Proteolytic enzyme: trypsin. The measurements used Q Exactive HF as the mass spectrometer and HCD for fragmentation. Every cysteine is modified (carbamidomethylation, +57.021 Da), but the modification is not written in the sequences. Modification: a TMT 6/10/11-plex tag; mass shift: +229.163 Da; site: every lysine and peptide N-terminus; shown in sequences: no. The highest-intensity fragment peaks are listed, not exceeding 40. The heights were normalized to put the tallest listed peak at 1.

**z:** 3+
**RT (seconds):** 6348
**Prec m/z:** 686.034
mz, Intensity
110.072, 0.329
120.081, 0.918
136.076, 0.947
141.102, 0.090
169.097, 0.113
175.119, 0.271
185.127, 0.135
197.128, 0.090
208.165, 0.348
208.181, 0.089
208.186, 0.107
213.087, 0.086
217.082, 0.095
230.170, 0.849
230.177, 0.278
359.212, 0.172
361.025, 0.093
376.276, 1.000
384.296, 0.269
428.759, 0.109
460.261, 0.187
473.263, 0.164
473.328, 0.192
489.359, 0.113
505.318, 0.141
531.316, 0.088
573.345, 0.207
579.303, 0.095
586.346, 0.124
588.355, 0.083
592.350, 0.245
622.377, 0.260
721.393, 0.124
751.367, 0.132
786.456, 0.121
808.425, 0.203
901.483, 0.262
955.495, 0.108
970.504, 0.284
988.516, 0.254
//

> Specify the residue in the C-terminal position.
Lysine (K)

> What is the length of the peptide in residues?
Number of residues: 14.

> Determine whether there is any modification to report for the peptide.
No modifications to list.

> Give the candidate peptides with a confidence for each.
{"ETLNVDSIFSESEK": "confident"}

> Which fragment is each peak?
Imm-F 120.08, SE internal 217.08, intact tag 230.17, b1 359.21, y1 376.28, b2 460.26, y2 505.32, b3 573.35, y3 592.35, y4 721.39, b5 786.46, y5 808.43, b6 901.48, y6 955.50, b7-H2O 970.50, b7 988.52

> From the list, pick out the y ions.
y1, y2, y3, y4, y5 and y6.